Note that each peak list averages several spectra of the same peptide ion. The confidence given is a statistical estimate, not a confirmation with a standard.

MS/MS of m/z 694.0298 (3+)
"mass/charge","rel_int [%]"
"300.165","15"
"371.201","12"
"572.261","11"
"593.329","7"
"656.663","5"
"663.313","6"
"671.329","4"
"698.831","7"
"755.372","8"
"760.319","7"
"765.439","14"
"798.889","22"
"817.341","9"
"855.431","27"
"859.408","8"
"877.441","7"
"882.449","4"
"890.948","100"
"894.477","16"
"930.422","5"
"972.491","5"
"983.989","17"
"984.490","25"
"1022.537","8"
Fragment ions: 572.261: y4, 671.329: y5 +V, 859.408: y7 +ST, 972.491: y8 +L, 663.313: y11 2+ +HSE, 698.831: y12 2+ +A, 755.372: y13 2+ +L, 798.889: y14 2+ +S, 855.431: y15 2+ +L, 890.948: y16 2+ +A, 983.989: y17 2+ +W, 300.165: b2 +LW, 371.201: b3 +A, 984.490: y17 2+ iso1
First choice: LWALSLAHSELSTVFYDK
Confidence in the match: almost certain, 99%
PTMs: none
Elemental formula: C98H146N22O28
Order not fixed by the main ion series: H8-E10, S12-T13, F15-K18

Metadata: Taxonomy: Zea mays. Fragmentation: CID.